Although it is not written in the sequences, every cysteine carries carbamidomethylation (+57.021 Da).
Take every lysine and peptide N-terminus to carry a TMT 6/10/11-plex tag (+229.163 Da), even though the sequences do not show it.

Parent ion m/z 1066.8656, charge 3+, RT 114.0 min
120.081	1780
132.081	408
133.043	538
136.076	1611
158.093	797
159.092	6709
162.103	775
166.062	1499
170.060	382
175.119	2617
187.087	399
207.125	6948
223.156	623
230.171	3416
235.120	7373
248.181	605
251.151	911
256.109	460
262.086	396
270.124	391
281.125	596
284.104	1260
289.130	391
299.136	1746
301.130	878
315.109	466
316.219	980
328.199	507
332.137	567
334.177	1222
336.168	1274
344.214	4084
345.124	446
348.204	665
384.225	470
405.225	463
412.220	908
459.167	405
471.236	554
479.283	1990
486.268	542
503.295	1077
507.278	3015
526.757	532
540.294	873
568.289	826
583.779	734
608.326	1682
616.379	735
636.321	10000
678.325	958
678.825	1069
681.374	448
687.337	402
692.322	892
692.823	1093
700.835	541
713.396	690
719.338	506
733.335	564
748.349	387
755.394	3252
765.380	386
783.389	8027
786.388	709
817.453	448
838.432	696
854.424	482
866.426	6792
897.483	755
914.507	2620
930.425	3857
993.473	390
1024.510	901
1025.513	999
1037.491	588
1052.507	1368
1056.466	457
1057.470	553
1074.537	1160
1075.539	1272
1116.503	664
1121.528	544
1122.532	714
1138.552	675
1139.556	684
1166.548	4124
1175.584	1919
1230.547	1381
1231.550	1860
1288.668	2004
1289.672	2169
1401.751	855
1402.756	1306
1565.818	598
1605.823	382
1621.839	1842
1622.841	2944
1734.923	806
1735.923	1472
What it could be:
* NYEFM[+15.9949]WNPHLGYILTCPSNLGTGLR [almost certain, 99%]
Chemical formula: C142[13C]4H217N36[15N]O40S2 | Explained intensity: 82% | Source protein: Creatine kinase B-type (Ckb, Q04447) | Location: 268-292 | Organism: Mus musculus | Neutral mass: 3197.575 Da
Annotated peaks:
175.119 → y1
503.295 → y5
616.379 → y6
817.453 → y8
914.507 → y9
1074.537 → y10
1175.584 → y11
1288.668 → y12
1401.751 → y13
1621.839 → y15
1734.923 → y16
344.214 → b1
507.278 → b2
636.321 → b3
783.389 → b4
930.425 → b5
1116.503 → b6
1230.547 → b7
158.093 → y1-NH3
328.199 → y3-NH3
486.268 → y5-NH3
713.396 → y7-NH3
897.483 → y9-NH3
765.380 → b4-H2O
866.426 → b5-CH4SO
1052.507 → b6-CH4SO
1166.548 → b7-CH4SO
316.219 → a1
479.283 → a2
608.326 → a3
755.394 → a4
207.125 → internal PH-CO
223.156 → internal HL-CO
235.120 → internal PH
251.151 → internal HL
262.086 → internal TC
281.125 → internal PSN-H2O
299.136 → internal PSN
301.130 → internal WN
334.177 → internal LGY
345.124 → internal CPS
348.204 → internal PHL
405.225 → internal PHLG
412.220 → internal PSNL
459.167 → internal CPSN
471.236 → internal HLGY
568.289 → internal PHLGY
681.374 → internal PHLGYI
120.081 → imm. F
133.043 → imm. C(cam)
136.076 → imm. Y
159.092 → imm. W
230.171 → whole tag
1075.539 → y10 isotope
1231.550 → b7 isotope
1289.672 → y12 isotope
1402.756 → y13 isotope
1622.841 → y15 isotope
1735.923 → y16 isotope

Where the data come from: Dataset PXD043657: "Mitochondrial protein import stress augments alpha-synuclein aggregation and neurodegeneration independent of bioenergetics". Sample source (organism): Mus musculus. Conditions of this sample: material: spinal cord, Triton X-100 insoluble fraction; extract: 0.5% Triton X-100 insoluble fraction. The peptides result from digestion with trypsin. The data come from Orbitrap Fusion Lumos.